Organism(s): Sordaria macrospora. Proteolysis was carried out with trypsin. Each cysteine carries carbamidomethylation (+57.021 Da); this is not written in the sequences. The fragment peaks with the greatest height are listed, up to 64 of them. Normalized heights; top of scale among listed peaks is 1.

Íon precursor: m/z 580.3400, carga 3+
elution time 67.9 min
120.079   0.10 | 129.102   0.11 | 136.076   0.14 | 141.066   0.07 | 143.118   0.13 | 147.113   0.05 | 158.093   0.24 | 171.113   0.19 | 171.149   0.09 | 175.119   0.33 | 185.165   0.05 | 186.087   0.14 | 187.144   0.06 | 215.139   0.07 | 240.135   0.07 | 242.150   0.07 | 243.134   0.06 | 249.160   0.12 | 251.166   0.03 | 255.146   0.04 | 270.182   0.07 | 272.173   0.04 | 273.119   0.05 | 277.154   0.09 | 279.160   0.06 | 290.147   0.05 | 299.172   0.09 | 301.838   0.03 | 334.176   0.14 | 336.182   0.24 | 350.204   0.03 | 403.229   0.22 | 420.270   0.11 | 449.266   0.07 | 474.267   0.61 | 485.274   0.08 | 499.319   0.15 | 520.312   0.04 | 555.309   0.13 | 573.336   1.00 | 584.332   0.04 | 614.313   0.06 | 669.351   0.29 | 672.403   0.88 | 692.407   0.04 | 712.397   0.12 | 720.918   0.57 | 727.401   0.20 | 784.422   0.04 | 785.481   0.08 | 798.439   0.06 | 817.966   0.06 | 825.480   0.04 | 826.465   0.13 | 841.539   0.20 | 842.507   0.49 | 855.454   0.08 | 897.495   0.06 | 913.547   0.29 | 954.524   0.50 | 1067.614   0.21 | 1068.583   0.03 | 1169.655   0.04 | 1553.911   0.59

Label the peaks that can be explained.
y1 +R = 175.119, y2 +D = 290.147, y3 +L = 403.229, y4 +A = 474.267, y5 +V = 573.336, y6 +V = 672.403, y7 +I = 785.481, y8 +G = 842.507, y9 +A = 913.547, b2 +IE = 243.134, b6 = 614.313, b7 +I = 727.401, b8 +V = 826.465, b9 +A = 897.495, b10 +G = 954.524, b11 +I = 1067.614, y1-17 = 158.093, y2-17 = 273.119, y8-17 = 825.480, a2 = 215.139, internal-GI-28 = 143.118, internal-GI = 171.113, internal-AGI = 242.150, internal-GIV = 270.182

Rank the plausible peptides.
1. IEKEGGIVAGIVVALDR (99%)

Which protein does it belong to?
Orotate phosphoribosyltransferase (URA5, P18904), residues 150 to 166; it is shared, with other genes numbering 1.

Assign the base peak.
m/z 573.336, ion y5, the last 5 residues (VALDR), charge 1+.